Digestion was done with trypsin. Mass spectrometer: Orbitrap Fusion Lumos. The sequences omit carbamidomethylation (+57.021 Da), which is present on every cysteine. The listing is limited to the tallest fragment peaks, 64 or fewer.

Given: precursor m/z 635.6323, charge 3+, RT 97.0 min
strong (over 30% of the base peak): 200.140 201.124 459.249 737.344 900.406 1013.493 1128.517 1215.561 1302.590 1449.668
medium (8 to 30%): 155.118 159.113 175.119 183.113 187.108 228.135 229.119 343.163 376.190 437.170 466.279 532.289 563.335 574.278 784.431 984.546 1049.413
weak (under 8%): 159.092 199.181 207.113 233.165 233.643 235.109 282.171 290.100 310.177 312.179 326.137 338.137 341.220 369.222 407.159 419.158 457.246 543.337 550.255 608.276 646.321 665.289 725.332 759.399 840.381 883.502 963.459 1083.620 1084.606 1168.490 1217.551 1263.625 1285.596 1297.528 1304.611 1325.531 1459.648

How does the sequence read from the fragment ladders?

The precursor is at m/z 635.6323, its charge is 3+, and its neutral mass is 1903.875 Da.

y ladder as read from the C-terminus, with water plus a proton (19.018) as the base:
y1 175.119: +156.101 = R
y2 312.179: +137.060 = H
y3 459.249: +147.070 = F
y4 574.278: +115.029 = D
y5 737.344: +163.066 = Y
y6 900.406: +163.062 = Y
y7 1013.493: +113.087 = L/I
y8 1128.517: +115.024 = D
y9 1215.561: +87.044 = S
y10 1302.590: +87.029 = S
y11 1449.668: +147.078 = F
Last y ion to MH+: 455.21 = residues left unassigned

b series, N-terminal residue first, counted from a proton (1.007):
b2 228.135: +227.128 = a gap (could be A + R, or L/I + N, or Q + V, in either order)
b3 343.163: +115.028 = D

b 343.163 plus y 1449.668 differs from the neutral mass plus two protons by 113.06 = L/I

Together the steps give <227.128>DLFSSDLYYDFHR, with each open stretch written as its mass. Read L as L or I.

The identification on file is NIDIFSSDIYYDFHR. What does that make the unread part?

- NI: calculated 227.127, observed 227.128
Whole peptide: calculated 1903.874 Da, measured 1903.875.

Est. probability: 99%
Peak identities: 175.119: y1; 200.140: a2; 201.124: internal-ID-CO; 207.113: internal-FS-CO; 228.135: b2; 229.119: internal-ID; 235.109: internal-FS; 290.100: internal-SSD; 312.179: y2; 326.137: b3-NH3; 343.163: b3; 376.190: internal-DIF; 437.170: internal-FSSD; 459.249: y3; 574.278: y4; 608.276: y9^2; 725.332: y11^2; 737.344: y5; 900.406: y6; 1013.493: y7; 1128.517: y8; 1215.561: y9; 1302.590: y10; 1449.668: y11